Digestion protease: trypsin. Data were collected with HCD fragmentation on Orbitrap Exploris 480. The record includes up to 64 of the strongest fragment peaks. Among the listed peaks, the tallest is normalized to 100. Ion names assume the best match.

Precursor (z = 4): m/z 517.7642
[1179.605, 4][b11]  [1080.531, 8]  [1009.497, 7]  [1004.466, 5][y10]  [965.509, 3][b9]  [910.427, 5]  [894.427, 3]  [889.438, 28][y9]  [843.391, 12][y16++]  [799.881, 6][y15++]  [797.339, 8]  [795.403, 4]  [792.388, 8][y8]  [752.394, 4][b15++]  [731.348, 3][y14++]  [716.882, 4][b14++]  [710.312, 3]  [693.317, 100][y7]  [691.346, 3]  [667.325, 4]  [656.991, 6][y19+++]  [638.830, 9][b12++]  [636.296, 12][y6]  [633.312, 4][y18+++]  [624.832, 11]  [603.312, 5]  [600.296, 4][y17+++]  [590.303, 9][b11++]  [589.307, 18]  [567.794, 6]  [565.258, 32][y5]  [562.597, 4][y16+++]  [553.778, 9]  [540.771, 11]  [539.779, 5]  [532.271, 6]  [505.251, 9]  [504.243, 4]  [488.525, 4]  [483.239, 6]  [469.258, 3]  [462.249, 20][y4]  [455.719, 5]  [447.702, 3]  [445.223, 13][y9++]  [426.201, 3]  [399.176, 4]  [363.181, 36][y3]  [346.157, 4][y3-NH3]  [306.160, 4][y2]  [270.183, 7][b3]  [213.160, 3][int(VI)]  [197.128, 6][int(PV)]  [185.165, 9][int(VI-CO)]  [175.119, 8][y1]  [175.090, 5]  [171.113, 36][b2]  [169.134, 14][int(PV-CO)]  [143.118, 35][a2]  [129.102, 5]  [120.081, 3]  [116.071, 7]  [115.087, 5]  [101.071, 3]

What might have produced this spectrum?
VAVISHDDKVDPVGACVGMR (very strong)

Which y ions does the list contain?
y1, y2, y3, y4, y5, y6, y7, y8, y9, y10, y14, y15, y16, y17, y18 and y19.

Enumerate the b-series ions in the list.
b2, b3, b9, b11, b12, b14 and b15.